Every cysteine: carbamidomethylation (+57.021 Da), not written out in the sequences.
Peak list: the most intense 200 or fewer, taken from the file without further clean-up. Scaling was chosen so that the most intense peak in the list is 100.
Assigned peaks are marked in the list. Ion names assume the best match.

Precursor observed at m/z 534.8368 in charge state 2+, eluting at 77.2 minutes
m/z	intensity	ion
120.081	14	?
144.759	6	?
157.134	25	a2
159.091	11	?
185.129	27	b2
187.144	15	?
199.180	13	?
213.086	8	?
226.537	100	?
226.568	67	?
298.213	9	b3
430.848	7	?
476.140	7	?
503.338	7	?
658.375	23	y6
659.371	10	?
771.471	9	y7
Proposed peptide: ALLLPDLVSK (confidence 0.90)
Elemental formula: C50H89N11O14 | Calculated mass: 1067.6590 Da | Share of listed intensity explained: 26% | Backbone bonds with an ion: 3 of 9 | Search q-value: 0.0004 | Source protein: chitin synthase (FOMPIDRAFT_72097, S8ECB2) | Neutral mass: 1067.659 Da | Stretches of unproven order: A1-L2, P5-K10

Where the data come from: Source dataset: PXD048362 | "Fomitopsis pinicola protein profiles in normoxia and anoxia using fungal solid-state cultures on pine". Origin (species): Fomitopsis pinicola. The protease used was trypsin. MS/MS acquired on Orbitrap Exploris 480.